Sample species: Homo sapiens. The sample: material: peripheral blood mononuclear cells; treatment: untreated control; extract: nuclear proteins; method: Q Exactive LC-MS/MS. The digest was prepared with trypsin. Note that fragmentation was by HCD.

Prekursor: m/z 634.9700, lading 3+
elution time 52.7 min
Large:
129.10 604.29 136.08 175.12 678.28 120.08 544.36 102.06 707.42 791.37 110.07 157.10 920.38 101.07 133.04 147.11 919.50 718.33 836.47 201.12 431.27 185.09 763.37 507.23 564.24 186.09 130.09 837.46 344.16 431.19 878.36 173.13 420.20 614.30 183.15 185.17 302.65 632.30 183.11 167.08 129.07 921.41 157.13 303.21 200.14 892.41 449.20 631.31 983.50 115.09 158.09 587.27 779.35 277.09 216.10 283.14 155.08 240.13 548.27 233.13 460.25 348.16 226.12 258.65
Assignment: ERYDNLEM(ox)EYLQKR
Probability correct: 0.99
Modified residues: oxidation on M8
Share of listed intensity explained: 38%
Backbone bonds with an ion: 10 of 13
From protein: Nuclear pore complex protein Nup133 (NUP133, Q8WUM0)
Neutral mass: 1901.888 Da
Residues whose order the peaks leave open: E1-D4
Fragment annotation: {"101.07": "imm(Q)", "102.06": "a1", "136.08": "imm(Y)", "158.09": "y1-17", "175.12": "y1", "303.21": "y2", "431.27": "y3", "544.36": "y4", "564.24": "b4", "678.28": "b5", "707.42": "y5", "763.37": "a6", "791.37": "b6", "836.47": "y6", "919.50": "y7-64", "983.50": "y7"}